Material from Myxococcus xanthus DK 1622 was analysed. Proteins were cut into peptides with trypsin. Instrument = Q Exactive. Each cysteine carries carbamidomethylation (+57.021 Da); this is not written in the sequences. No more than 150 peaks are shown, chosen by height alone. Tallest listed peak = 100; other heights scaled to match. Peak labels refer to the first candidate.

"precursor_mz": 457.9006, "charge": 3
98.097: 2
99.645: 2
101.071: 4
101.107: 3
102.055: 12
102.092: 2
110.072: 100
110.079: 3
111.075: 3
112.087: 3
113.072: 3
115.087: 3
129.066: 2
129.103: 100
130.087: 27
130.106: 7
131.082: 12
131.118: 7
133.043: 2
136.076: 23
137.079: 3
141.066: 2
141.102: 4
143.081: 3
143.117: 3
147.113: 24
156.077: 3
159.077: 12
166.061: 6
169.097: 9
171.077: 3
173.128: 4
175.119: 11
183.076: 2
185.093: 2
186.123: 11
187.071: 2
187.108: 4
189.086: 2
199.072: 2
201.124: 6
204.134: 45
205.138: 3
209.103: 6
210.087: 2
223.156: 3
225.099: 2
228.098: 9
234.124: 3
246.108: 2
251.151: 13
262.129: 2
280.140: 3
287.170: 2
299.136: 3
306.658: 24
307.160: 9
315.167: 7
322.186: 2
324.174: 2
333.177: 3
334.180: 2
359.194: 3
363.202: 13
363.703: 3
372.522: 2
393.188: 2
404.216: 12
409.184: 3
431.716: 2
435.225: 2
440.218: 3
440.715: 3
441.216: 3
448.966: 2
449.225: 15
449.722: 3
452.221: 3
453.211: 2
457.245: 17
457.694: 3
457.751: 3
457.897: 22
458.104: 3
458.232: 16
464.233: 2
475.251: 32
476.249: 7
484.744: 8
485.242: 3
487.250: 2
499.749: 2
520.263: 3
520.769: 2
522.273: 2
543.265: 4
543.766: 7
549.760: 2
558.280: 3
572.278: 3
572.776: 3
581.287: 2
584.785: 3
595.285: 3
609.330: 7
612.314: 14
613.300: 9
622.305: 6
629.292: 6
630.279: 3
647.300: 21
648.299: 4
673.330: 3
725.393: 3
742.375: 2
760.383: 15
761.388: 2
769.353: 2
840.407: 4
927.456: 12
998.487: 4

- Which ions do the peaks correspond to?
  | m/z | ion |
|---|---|
| 147.113 | y1 +K |
| 204.134 | y2 +G |
| 333.177 | y3 +E |
| 404.216 | y4 +A |
| 475.251 | y5 +A |
| 612.314 | y6 +H |
| 306.658 | y6++ |
| 725.393 | y7 +L |
| 363.202 | y7++ |
| 927.456 | y9 +SD |
| 464.233 | y9++ |
| 998.487 | y10 +A |
| 499.749 | y10++ |
| 543.265 | y11++ +S |
| 622.305 | y13++ +GT |
| 186.123 | b2 +KG |
| 287.170 | b3 +T |
| 647.300 | b7 |
| 760.383 | b8 +L |
| 449.225 | b9++ +H |
| 484.744 | b10++ +A |
| 520.263 | b11++ +A |
| 584.785 | b12++ +E |
| 613.300 | b13++ +G |
| 129.103 | y1-H2O |
| 130.087 | y1-NH3 |
| 187.108 | y2-NH3 |
| 315.167 | y3-H2O |
| 595.285 | y6-NH3 |
| 169.097 | b2-NH3 |
| 629.292 | b7-H2O |
| 630.279 | b7-NH3 |
| 742.375 | b8-H2O |
| 440.218 | b9-H2O++ |
| 101.107 | a1 |
| 452.221 | prec-NH3+++ |
| 457.897 | prec+++ |
| 115.087 | AA-CO internal |
| 131.082 | GT-CO internal |
| 141.066 | GT-H2O internal |
| 143.081 | AA internal |
| 159.077 | GT internal |
| 171.077 | TS-H2O internal |
| 187.071 | EG internal |
| 189.086 | TS internal |
| 209.103 | HA internal |
| 223.156 | LH-CO internal |
| 228.098 | GTS-H2O internal |
| 246.108 | GTS internal |
| 251.151 | LH internal |
| 280.140 | HAA internal |
| 322.186 | LHA internal |
| 409.184 | HAAE internal |
| 453.211 | SDLH internal |
| 102.055 | Imm-E |
| 110.072 | Imm-H |
| 111.075 | Imm-H M+1 |
| 130.106 | y1-H2O M+1 |
| 205.138 | y2 M+1 |
| 307.160 | y6++ M+1 |
| 363.703 | y7++ M+1 |
| 440.715 | b9-H2O++ M+1 |
| 441.216 | b9-H2O++ M+2 |
| 449.722 | b9++ M+1 |
| 458.232 | prec+++ M+1 |
| 485.242 | b10++ M+1 |
| 520.769 | b11++ M+1 |
| 648.299 | b7 M+1 |
| 761.388 | b8 M+1 |

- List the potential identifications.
  - KGTSASDLHAAEGK (confidence 99%)

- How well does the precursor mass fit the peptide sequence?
  The error is +0.7 ppm relative to the theoretical m/z of 457.9003.

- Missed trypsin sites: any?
  The number of missed sites is 1: after K1.